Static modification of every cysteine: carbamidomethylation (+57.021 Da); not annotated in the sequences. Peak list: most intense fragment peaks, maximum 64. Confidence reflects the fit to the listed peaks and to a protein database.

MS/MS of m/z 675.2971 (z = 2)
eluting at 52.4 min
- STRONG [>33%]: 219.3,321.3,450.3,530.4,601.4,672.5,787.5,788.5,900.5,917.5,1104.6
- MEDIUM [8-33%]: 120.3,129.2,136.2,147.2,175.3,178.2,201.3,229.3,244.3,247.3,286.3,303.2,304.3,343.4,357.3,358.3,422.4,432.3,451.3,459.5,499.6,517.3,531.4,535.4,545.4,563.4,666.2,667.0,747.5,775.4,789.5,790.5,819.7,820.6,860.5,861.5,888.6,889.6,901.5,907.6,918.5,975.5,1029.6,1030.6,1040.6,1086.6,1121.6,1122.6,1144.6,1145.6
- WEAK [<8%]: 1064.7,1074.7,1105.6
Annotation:
Imm-Y	136.2
y1	175.3
a1	178.2
y2-H2O	286.3
b2-H2O	303.2
y2	304.3
b2	321.3
a3	422.4
b3-H2O	432.3
b3	450.3
b3 isotope	451.3
y4	530.4
y4 isotope	531.4
a4	535.4
b4-H2O	545.4
b4	563.4
y5	601.4
y6	672.5
y7	787.5
y7 isotope	788.5
y8	900.5
y8 isotope	901.5
b8	917.5
b8 isotope	918.5
y9	1029.6
y9 isotope	1030.6
y10	1144.6
Match: (ac)-YDEIDAAPEER (80%) / something unlisted (20%)
Precursor neutral mass: 1348.580 Da

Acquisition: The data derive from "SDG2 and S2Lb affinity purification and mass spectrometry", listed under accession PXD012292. The biological source of the sample is Arabidopsis thaliana. Sample details: material: seedlings; time: 10 days old. The protease used was trypsin. What were the spectra measured on? Orbitrap Fusion. Fragment masses are of low resolution, good to about 0.5 m/z.